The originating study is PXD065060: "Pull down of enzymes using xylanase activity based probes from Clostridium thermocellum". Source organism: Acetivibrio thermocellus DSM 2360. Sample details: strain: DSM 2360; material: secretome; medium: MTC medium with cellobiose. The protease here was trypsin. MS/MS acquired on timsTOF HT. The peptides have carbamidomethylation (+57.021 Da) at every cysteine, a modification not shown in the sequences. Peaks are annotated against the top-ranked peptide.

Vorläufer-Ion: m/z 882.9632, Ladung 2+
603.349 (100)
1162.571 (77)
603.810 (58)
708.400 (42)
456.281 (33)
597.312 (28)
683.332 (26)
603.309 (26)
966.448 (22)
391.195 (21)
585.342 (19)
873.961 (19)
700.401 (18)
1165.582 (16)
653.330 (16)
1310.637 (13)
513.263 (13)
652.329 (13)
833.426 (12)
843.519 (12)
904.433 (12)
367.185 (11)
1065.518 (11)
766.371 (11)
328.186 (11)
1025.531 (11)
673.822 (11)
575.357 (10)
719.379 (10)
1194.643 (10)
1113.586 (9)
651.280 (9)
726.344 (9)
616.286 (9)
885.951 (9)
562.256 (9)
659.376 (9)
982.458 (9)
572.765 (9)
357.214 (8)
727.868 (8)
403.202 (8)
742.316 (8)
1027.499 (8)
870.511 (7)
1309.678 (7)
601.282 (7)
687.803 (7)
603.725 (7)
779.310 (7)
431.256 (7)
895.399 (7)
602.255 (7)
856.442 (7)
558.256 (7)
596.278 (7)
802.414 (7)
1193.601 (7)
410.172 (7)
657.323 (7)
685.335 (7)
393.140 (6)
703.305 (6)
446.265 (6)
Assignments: 652.329: y6; 766.371: y7 +N; 966.448: y9 +AE; 1065.518: y10 +V; 1162.571: y11 +P; 833.426: y15 2+; 328.186: b3 +VID; 456.281: b4 +K; 603.349: b5 +F; 700.401: b6 +P; 870.511: b8 +VA; 1113.586: b10 +EN; 585.342: b5-H2O; 597.312: b11-NH3 2+; 575.357: a5; 873.961: parent-H2O 2+; 357.214: int(IDK); 391.195: int(DKF)
Rank 1: VIDKFPVAENPSSSFK
Conf.: 0.99
Modified residues: none
Chemical formula: C81H125N19O25
Calculated monoisotopic mass: 1763.9094 Da
Precursor error: +1.4 ppm
Bond coverage: 9 of 15
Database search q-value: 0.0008
From protein: Beta-xylanase (Cthe_0912, A3DDW7)
Organism: Acetivibrio thermocellus
Observed mass: 1763.912 Da